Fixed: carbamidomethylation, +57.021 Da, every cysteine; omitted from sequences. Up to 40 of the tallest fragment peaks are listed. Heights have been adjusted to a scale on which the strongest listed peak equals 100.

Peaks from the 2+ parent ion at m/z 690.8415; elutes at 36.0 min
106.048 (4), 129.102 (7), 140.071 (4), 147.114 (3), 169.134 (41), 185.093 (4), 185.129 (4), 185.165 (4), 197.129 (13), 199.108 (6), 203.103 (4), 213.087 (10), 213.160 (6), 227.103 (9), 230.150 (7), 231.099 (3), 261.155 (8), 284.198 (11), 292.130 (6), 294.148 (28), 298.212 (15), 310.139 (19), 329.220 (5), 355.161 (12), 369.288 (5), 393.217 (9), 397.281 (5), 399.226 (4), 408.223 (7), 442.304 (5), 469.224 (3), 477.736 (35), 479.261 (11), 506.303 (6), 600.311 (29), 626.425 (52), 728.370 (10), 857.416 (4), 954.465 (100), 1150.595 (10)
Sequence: ETPVPEQPARQE
Conf.: 90%
Competing matches: none
Modified residues: none; Chemical formula: C58H93N17O22; Calculated monoisotopic mass: 1379.6681 Da; Precursor mass error: +0.2 ppm; Bond coverage: 5 of 11; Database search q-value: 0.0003; Organism: Drosophila melanogaster
Interpreted peaks: y5 = 600.311, y6 +Q = 728.370, y7 +E = 857.416, y8 +P = 954.465, y8(2+) = 477.736, y10 +PV = 1150.595, b2 +ET = 231.099, y8-17(2+) = 469.224, b2-18 = 213.087, b3-18 = 310.139, a2 = 203.103, internal PV-28 = 169.134, internal PV = 197.129, internal TP = 199.108, internal PE = 227.103, internal PEQ = 355.161

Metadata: organism=Drosophila melanogaster. The study examines how the CELF family RNA-binding protein Bruno 1 (Bru1) controls myofibril assembly, growth and maturation and a developmental splicing transition in Drosophila indirect flight muscle. Whole-proteome label-free mass spectrometry compared control (w1118) and bru1 mutant (bru1M2) flight muscle at 72 h after puparium formation and in 1-day adults, with 4 biological replicates per genotype, alongside mRNA-Seq. Experimental condition: material: flight muscle. Enzyme used for proteolysis: trypsin. MS/MS on Q Exactive HF, fragmentation by HCD.